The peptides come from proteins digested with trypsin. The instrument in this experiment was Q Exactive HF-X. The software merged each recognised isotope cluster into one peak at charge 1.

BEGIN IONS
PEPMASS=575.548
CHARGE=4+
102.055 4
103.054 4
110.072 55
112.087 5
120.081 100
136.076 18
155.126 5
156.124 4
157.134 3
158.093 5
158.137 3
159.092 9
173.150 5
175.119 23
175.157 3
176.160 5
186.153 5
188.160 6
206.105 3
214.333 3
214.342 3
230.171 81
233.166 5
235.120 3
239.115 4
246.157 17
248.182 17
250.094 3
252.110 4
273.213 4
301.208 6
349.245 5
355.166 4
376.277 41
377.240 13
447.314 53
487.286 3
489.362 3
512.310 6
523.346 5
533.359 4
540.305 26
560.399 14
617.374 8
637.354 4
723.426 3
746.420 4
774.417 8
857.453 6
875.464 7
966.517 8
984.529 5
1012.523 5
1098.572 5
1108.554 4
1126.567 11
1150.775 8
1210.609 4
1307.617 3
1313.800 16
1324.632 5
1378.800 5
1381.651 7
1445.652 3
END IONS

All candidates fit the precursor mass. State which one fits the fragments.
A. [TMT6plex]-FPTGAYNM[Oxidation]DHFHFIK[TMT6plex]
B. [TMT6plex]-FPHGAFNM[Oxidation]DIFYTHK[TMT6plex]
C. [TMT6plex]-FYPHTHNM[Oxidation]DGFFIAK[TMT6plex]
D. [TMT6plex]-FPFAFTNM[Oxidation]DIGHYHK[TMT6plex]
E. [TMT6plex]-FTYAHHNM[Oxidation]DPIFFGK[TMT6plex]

[TMT6plex]-FYPHTHNM[Oxidation]DGFFIAK[TMT6plex], option C.

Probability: 0.99
Annotated peaks:
* 376.28 = y1
* 447.31 = y2
* 560.40 = y3
* 377.24 = b1
* 540.31 = b2
* 637.35 = b3
* 774.42 = b4
* 875.46 = b5
* 1012.52 = b6
* 1126.57 = b7
* 1445.65 = b10
* 857.45 = b5-18
* 1108.55 = b7-18
* 1324.63 = b9-64
* 1381.65 = b10-64
* 349.25 = a1
* 512.31 = a2
* 746.42 = a4
* 984.53 = a6
* 1098.57 = a7
* 235.12 = internal PH
* 239.12 = internal HT
* 252.11 = internal HN
* 110.07 = imm(H)
* 120.08 = imm(F)
* 136.08 = imm(Y)
* 230.17 = whole tag